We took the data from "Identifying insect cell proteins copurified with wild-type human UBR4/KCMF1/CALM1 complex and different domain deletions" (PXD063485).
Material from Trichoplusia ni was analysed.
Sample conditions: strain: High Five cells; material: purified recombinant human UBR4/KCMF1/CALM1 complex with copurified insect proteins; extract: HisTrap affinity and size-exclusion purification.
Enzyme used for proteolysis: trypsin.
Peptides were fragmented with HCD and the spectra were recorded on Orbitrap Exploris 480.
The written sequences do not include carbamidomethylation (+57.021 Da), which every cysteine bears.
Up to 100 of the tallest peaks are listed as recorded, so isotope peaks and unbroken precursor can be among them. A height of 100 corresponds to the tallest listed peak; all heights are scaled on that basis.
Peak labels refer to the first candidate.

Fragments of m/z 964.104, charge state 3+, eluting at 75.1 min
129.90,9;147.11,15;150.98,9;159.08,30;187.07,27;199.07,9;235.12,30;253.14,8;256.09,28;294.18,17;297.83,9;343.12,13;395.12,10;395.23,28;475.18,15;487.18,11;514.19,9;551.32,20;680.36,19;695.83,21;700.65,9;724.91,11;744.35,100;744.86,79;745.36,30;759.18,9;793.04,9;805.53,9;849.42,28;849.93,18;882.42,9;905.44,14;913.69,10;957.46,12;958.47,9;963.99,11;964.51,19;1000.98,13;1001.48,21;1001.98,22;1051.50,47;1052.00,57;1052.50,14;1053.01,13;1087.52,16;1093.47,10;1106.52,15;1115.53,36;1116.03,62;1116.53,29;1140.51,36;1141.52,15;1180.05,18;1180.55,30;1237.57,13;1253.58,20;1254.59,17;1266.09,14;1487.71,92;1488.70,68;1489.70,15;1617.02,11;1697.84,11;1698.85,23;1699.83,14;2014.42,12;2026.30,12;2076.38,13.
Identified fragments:
147.11  y1 +K
294.18  y2 +F
395.23  y3 +T
551.32  y5 +GV
680.36  y6 +E
882.42  y8 +SD
1140.51  y10 +EE
1253.58  y11 +I
695.83  y12(2+) +H
1487.71  y13 +P
744.35  y13(2+)
1697.84  y15 +PI
849.42  y15(2+)
957.46  y17(2+) +SE
1000.98  y18(2+) +S
1051.50  y19(2+) +T
1115.53  y21(2+) +GA
1180.05  y22(2+) +E
187.07  b2 +DA
905.44  y16-NH3(2+)
1106.52  y21-H2O(2+)
256.09  b3-H2O
343.12  b4-H2O
514.19  b6-H2O
159.08  a2
235.12  internal-PH
744.86  y13(2+) 13C
745.36  y13(2+) 13C2
849.93  y15(2+) 13C
1001.48  y18(2+) 13C
1001.98  y18(2+) 13C2
1052.00  y19(2+) 13C
1052.50  y19(2+) 13C2
1116.03  y21(2+) 13C
1116.53  y21(2+) 13C2
1141.52  y10 13C
1180.55  y22(2+) 13C
1254.59  y11 13C
1488.70  y13 13C
1489.70  y13 13C2
Top candidate: DASSGNEGATSSEPIPHIEESDEGVTFK
Match probability: 0.99
Elemental formula: C120H184N32O51
Calculated monoisotopic mass: 2889.2788 Da
Matched intensity: 78%
Bonds covered: 17 of 27
Protein match: RB1-inducible coiled-coil protein 1 isoform X1 (LOC113501058, A0A7E5WB03)
Protein positions: 293-320
Organism: Trichoplusia ni
Residues whose order the peaks leave open: D1-A2, S3-N6, G8-A9, S12-E13, P14-I15, S21-D22, G24-V25